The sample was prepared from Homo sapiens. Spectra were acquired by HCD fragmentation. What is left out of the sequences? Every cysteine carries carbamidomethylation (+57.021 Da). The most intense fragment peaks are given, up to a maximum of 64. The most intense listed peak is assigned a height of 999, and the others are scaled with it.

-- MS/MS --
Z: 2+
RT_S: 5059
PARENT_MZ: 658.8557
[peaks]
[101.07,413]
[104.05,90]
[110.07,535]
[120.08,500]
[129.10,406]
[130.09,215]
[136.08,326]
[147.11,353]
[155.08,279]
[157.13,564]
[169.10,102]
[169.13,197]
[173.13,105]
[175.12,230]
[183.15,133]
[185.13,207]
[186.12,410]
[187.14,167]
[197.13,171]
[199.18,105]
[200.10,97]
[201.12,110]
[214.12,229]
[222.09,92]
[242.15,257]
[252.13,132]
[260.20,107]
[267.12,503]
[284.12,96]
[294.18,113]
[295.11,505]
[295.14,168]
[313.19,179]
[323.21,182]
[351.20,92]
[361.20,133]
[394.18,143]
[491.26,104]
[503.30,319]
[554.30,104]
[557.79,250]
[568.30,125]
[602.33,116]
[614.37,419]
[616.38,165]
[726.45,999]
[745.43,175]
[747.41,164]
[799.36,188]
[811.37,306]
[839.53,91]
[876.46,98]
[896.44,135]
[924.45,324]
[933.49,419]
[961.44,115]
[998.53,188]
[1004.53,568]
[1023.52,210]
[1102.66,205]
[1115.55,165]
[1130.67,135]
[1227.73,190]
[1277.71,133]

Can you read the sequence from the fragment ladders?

For the precursor at m/z 658.8557 in charge state 2+, the neutral mass is 1315.697 Da.

Stepping through the y ions from the C-terminus, beginning from water plus a proton (19.018):
y1 147.11: +128.09 = K
y2 260.20: +113.09 = L/I
y4 503.30: +243.10 = possibly D + Q, or E + N, or G + W
y5 616.38: +113.08 = L/I
y6 745.43: +129.05 = E
y7 876.46: +131.03 = M
y8 933.49: +57.03 = G
y9 1004.53: +71.04 = A
Spacing between the final y ion and MH+: 312.17 = a gap, left open

b series read N-terminus first; origin at a proton (1.007):
b2 185.13: +184.12 = possibly A + L/I
b3 313.19: +128.06 = Q

Together the steps give <gap 184.12>QAGMEL<gap 243.10>LK, with each open stretch written as its mass. L stands for leucine or isoleucine, which have the same mass.

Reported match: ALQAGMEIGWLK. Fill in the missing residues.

- AL: calculated 184.121, observed 184.12
- GW: calculated 243.101, observed 243.10
The peptide's calculated mass is 1315.696 Da.

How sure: high, 99%
Ions assigned:
- 147.11: y1
- 260.20: y2
- 503.30: y4
- 616.38: y5
- 745.43: y6
- 876.46: y7
- 933.49: y8
- 1004.53: y9
- 185.13: b2
- 313.19: b3
- 129.10: y1-H2O
- 130.09: y1-NH3
- 1115.55: y10-NH3
- 557.79: y10-H2O^2
- 157.13: a2
- 101.07: immonium Q
- 104.05: immonium M